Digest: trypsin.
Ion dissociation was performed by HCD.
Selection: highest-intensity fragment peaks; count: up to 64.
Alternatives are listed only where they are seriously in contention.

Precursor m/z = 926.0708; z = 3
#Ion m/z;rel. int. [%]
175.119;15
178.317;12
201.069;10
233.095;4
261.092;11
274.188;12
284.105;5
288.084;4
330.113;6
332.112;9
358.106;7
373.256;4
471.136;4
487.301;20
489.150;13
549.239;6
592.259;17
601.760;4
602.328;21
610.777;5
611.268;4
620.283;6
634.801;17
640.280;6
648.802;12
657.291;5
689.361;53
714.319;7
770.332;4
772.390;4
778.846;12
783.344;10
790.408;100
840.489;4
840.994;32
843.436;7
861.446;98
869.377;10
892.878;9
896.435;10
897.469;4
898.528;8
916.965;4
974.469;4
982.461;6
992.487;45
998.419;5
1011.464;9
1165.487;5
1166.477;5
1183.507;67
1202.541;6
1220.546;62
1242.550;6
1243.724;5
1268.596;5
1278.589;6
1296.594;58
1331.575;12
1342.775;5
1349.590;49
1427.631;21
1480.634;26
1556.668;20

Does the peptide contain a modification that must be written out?
Yes. What should be reported: N-ethylmaleimide on C15.

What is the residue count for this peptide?
24 amino acid residues.

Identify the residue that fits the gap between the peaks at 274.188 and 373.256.
Gap of 99.068 observed, consistent with residue mass 99.068 for valine (V).

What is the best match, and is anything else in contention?
ANEPHAYLDGDIMEC(nem)MATSDNVVR, 0.99

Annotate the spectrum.
175.119 = y1, 233.095 = int(ME-CO), 261.092 = int(ME), 274.188 = y2, 288.084 = int(DGD), 330.113 = int(EC(nem)-CO), 358.106 = int(EC(nem)), 373.256 = y3, 471.136 = int(MEC(nem)-H2O), 487.301 = y4, 489.150 = int(MEC(nem)), 549.239 = b5, 592.259 = b11 2+, 602.328 = y5, 610.777 = y10 2+, 620.283 = b6, 640.280 = b12-NH3 2+, 648.802 = b12 2+, 689.361 = y6, 714.319 = b13 2+, 770.332 = b14-NH3 2+, 772.390 = y7-H2O, 778.846 = b14 2+, 783.344 = b7, 790.408 = y7, 843.436 = y8-H2O, 861.446 = y8, 892.878 = b15 2+, 896.435 = b8, 974.469 = y9-H2O, 992.487 = y9, 1011.464 = b9, 1165.487 = b11-H2O, 1166.477 = b11-NH3, 1183.507 = b11, 1202.541 = y10-H2O, 1220.546 = y10, 1268.596 = a12, 1278.589 = b12-H2O, 1296.594 = b12, 1331.575 = y11-H2O, 1349.590 = y11, 1427.631 = b13, 1480.634 = y12, 1556.668 = b14

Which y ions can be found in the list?
y1, y2, y3, y4, y5, y6, y7, y8, y9, y10, y11 and y12.

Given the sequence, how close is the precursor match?
The deviation from the calculated m/z of 926.0719 is -1.2 ppm.

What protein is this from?
Mannose-6-phosphate isomerase (Rt10032_c06g2733, A0A511KFL1, Rhodotorula toruloides), residues 284 to 307; number of other genes with the same peptide: 3.

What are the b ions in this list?
b5, b6, b7, b8, b9, b11, b12, b13, b14 and b15.